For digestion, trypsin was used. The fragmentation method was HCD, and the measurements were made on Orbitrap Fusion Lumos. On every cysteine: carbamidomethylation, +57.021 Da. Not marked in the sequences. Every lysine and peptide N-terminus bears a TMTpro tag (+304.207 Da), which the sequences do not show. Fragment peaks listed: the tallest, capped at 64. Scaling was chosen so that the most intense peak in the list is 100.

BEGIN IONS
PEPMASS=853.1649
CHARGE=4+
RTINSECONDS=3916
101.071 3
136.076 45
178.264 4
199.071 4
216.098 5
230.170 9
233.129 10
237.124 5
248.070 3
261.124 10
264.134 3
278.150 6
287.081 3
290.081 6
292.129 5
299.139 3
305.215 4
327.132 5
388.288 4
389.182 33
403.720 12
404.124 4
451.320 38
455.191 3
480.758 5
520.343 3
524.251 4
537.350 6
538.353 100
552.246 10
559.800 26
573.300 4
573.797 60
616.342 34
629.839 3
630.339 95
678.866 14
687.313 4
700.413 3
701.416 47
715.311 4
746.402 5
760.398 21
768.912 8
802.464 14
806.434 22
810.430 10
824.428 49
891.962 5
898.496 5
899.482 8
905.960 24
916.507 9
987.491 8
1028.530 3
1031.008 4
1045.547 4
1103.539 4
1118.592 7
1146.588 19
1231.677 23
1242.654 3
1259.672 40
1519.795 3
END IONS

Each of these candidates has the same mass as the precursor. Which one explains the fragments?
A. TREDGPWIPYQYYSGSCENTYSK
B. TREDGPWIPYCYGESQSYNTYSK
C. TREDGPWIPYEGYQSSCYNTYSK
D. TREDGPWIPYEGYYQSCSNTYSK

A

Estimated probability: 99%
Interpreted peaks: 538.353 y2, 630.339 b8++, 573.797 b7++, 824.428 b11++, 701.416 y3, 136.076 imm Y, 1259.672 b8, 451.320 y1, 389.182 internal PYQ, 905.960 b12++, 1231.677 a8, 806.434 b4, 760.398 b10++, 1146.588 b7, 802.464 y4, 678.866 b9++, 403.720 b4++, 233.129 internal PY-CO, 552.246 internal PYQY, 261.124 internal PY, 916.507 y5, 987.491 b13++, 899.482 y5-NH3, 1118.592 a7, 290.081 internal CE, 216.098 internal NT, 327.132 internal YY, 480.758 b6++, 292.129 internal YQ, 898.496 y5-H2O, 305.215 intact tag, 715.311 internal PYQYY, 404.124 internal CEN, 1031.008 b14++, 1045.547 y6, 299.139 internal YY-CO, 101.071 imm Q, 248.070 internal SC, 455.191 internal YQY, 1028.530 y6-NH3, 1242.654 b8-NH3, 1519.795 b10, 264.134 internal YQ-CO, 520.343 y2-H2O